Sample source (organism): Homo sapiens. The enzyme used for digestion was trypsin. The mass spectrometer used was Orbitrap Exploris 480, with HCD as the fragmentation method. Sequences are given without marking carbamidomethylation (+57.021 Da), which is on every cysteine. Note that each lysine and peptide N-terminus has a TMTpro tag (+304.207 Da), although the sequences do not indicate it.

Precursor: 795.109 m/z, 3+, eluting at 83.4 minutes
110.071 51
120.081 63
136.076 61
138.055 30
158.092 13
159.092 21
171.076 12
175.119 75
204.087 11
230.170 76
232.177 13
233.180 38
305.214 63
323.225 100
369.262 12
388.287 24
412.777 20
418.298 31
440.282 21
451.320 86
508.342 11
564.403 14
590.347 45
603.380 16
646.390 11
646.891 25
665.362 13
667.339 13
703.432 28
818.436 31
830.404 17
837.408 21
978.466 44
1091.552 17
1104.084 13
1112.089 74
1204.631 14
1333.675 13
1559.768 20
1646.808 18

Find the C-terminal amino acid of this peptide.
R (arginine).

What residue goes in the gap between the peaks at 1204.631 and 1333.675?
The separation is 129.044, consistent with glutamate (E) at residue mass 129.043.

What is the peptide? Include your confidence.
KSPQ[Deamidated]ELLCGASLISDR
Assignment confidence: 0.95
Runners-up: none

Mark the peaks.
y1 175.12, y8 818.44, y9 978.47, y10 1091.55, y11 1204.63, y12 1333.68, y12++ 667.34, y14 1559.77, y15 1646.81, b1++ 369.26, b2++ 412.78, b5++ 590.35, b6++ 646.89, b7++ 703.43, y1-NH3 158.09, intact tag 305.21

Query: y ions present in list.
y1, y8, y9, y10, y11, y12, y14 and y15.